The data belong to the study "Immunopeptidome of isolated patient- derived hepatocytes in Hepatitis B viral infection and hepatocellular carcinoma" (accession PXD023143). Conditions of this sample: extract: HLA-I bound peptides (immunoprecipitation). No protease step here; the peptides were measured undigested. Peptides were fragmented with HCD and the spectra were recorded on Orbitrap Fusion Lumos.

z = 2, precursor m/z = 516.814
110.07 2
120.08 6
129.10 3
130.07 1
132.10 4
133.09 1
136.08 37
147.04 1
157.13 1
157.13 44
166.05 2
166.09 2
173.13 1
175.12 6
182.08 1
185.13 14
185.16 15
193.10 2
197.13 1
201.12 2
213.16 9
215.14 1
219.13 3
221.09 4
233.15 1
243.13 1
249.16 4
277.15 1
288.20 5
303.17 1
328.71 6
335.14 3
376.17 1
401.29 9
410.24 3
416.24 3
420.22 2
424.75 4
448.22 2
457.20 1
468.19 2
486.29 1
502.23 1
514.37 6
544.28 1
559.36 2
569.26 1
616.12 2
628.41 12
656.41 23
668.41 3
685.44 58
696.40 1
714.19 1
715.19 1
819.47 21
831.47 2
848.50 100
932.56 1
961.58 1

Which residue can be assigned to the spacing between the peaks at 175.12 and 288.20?
The difference is 113.08, which corresponds to leucine or isoleucine (L/I), residue mass 113.08.

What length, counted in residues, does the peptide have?
9 amino acid residues.

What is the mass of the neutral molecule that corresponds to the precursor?
M = (m/z − 1.00728) × 2 = 1031.613 Da.

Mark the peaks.
y1 175.12; y2 288.20; y3 401.29; y4 514.37; y5 628.41; y6 685.44; y7 848.50; y7++ 424.75; y8 961.58; b2 185.13; y6-NH3 668.41; y7-NH3 831.47; y7-NH3++ 416.24; b5-NH3 502.23; a2 157.13; int. YG-CO 193.10; int. YG 221.09; int. LY-CO 249.16; int. LY 277.15; int. YGN 335.14; int. LYGN 448.22; immonium Y 136.08

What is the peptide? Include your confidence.
ALYGNLILR
Estimated probability: 99%
Competing matches: none in contention
Likely co-fragmented peptide: VIYPARISL/2 at m/z 516.32, with y1 132.10; b2 213.16; y2 219.13; y5 559.36; y6 656.41; y7 819.47; y8 932.56